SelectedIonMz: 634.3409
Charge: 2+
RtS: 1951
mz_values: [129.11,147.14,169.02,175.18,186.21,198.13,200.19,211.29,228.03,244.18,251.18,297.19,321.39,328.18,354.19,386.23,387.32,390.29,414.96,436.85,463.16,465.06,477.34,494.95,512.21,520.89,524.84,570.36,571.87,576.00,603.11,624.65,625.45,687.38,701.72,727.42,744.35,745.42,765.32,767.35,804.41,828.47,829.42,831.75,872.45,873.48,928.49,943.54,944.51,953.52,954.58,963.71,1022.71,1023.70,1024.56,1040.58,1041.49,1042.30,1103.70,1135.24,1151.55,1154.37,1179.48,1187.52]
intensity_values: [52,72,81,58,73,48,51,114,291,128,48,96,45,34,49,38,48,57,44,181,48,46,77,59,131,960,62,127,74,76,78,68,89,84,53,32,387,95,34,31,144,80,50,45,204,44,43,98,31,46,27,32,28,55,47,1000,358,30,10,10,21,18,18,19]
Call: VQPAQGPLSGGTR
Assignment confidence: 0.99
Modified residues: none | Molecular formula: C53H90N18O18 | Calculated mass: 1266.6680 Da | Precursor mass error: -0.6 ppm | Matched intensity: 63% | Cleavages seen: 8 of 12 | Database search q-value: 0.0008 | Protein match: Plexin-A1 (plxna1a, A0A8M6Z3W4) | Location: 960-972 | Observed mass: 1266.667 Da | Residues the ladder does not order: V1-Q2, P7-L8, G10-T12
Ion assignments: {"175.18": "y1 +R", "390.29": "y4 +GGT", "477.34": "y5 +S", "687.38": "y7 +PL", "744.35": "y8 +G", "872.45": "y9 +Q", "436.85": "y9++", "943.54": "y10 +A", "1040.58": "y11 +P", "520.89": "y11++", "228.03": "b2 +VQ", "727.42": "y8-NH3", "1151.55": "y12-NH3", "200.19": "a2", "297.19": "a3", "625.45": "precursor-H2O++", "745.42": "y8 M+1", "873.48": "y9 M+1", "944.51": "y10 M+1", "1041.49": "y11 M+1"}

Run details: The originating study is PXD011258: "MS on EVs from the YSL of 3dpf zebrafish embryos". The sample was obtained from Danio rerio. The sample: material: extracellular vesicles. Peptides were generated by digestion with trypsin. Precursors were fragmented using HCD; instrument: LTQ Orbitrap. MS2 resolution: low (0.5 m/z tolerance).